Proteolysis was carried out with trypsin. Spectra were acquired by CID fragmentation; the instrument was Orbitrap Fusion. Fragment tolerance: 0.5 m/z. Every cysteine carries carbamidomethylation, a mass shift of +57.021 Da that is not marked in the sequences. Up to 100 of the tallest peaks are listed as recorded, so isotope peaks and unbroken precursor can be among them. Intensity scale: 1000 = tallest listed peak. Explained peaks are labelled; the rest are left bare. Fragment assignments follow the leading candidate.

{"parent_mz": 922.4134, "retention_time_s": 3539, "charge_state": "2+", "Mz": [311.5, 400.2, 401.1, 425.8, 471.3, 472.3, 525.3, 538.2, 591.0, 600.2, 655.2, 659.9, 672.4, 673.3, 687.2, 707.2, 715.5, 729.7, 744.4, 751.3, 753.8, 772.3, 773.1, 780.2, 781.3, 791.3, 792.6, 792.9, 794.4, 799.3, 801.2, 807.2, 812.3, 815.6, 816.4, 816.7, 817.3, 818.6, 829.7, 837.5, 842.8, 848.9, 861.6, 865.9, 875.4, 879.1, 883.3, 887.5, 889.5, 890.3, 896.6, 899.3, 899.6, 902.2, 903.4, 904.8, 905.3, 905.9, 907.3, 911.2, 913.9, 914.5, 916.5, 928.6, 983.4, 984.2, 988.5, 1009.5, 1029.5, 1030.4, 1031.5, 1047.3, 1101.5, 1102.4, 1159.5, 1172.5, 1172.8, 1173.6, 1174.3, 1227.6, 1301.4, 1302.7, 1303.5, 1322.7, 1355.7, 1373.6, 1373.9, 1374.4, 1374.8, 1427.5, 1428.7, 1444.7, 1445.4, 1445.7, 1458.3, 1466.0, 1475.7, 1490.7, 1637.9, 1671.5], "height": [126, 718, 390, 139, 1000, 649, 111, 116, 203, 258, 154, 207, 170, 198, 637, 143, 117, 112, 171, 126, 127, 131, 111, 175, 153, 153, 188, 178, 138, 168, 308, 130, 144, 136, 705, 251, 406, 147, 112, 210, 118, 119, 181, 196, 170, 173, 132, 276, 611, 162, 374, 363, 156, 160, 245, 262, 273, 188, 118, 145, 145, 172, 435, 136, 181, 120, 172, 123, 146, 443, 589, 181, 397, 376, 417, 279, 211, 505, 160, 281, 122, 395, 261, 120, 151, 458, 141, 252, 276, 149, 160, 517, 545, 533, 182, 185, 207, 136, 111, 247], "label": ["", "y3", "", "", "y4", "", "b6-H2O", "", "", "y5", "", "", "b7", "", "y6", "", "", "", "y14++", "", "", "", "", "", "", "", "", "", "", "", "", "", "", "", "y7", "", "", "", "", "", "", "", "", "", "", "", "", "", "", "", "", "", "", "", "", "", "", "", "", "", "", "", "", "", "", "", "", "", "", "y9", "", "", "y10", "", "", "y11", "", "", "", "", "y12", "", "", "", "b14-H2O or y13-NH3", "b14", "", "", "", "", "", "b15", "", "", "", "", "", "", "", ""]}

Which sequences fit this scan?
VGEADAEAADVESEAPQR
Conf.: high